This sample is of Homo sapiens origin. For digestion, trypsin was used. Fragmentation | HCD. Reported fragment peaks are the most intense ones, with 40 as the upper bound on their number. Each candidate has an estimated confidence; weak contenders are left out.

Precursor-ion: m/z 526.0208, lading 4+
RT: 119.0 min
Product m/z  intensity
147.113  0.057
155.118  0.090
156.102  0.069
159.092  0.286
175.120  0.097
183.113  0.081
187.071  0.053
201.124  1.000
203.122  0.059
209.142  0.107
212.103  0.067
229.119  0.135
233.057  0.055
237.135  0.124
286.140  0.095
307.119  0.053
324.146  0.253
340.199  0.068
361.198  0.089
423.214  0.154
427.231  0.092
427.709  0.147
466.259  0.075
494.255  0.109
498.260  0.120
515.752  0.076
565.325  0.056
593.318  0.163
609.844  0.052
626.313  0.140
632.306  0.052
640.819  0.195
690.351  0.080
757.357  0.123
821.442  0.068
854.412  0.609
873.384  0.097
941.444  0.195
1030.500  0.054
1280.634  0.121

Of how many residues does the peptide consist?
17 residues.

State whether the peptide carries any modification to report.
No.

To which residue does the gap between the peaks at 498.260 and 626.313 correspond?
Observed 128.053, residue mass 128.059, matched to glutamine (Q).

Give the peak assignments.
y1 175.120, y2 361.198, y3 498.260, y4 626.313, y5 757.357, y6 854.412, y6²⁺ 427.709, y7 941.444, y10 1280.634, y10²⁺ 640.819, y11²⁺ 690.351, b2 229.119, b3 286.140, b7 821.442, y10-NH3²⁺ 632.306, a2 201.124, int. HV-CO 209.142, int. PN 212.103, int. HV 237.135, int. WH 324.146, int. PNK 340.199, int. WHV 423.214, int. PNKS 427.231, int. GIWH 494.255, immonium W 159.092

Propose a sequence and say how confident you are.
DLGIWHVPNKSPMQHWR
Match probability: 99%

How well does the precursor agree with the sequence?
The deviation from the calculated m/z of 526.0192 is +3.1 ppm.